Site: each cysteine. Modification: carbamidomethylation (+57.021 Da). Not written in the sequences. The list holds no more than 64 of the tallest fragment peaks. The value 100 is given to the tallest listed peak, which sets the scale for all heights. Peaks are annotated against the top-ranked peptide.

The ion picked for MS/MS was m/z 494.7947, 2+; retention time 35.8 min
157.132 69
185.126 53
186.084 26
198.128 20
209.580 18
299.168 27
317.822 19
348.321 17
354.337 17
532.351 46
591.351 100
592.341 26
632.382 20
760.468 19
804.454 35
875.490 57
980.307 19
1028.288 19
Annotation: y5 (591.351); y7 (804.454); y8 (875.490); b2 (185.126); b3 (299.168); a2 (157.132); int AN (186.084)
First choice: IANVPSFIK
Match confidence: 0.98
Error: -0.5 ppm; Cleavages seen: 4 of 8; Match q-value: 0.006; Precursor neutral mass: 987.575 Da

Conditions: Protease for the digest: trypsin. Fragmentation by HCD; spectra measured on Orbitrap Exploris 480.